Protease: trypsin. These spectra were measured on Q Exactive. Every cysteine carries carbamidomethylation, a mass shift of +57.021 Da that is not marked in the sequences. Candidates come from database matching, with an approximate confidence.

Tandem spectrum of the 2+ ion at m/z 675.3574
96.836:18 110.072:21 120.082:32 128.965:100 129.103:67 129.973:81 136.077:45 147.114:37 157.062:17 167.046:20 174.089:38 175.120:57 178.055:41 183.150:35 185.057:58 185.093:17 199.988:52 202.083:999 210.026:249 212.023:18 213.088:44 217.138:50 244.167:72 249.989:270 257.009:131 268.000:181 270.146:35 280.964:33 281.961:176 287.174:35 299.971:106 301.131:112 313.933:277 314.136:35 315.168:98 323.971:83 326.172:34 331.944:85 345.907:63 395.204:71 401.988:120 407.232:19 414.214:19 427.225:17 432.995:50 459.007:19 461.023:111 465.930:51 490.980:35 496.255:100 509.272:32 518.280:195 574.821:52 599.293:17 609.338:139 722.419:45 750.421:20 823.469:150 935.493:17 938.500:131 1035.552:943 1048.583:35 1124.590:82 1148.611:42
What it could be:
* SNLPDTLLTGYR: confident
Elemental formula: C59H96N16O20
Theoretical neutral mass: 1348.6987 Da
Backbone bonds with an ion: 9 of 11
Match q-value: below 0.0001
Precursor neutral mass: 1348.700 Da
Interpreted peaks: b(2) (202.083), y(9) (1035.552), y(9) 2+ (518.280), y(7) (823.469), y(5) (609.338), y(8) (938.500), y(4) (496.255), b(3) (315.168), y(3) (395.204), b(2)-NH3 (185.057), y(1) (175.120), y(10) 2+ (574.821), y(6) (722.419), Y immonium (136.077), internal PD (213.088), a(2) (174.089), internal PDT (314.136), a(3) (287.174), internal LPD (326.172), y(9)-H2O 2+ (509.272), internal PD-CO (185.093)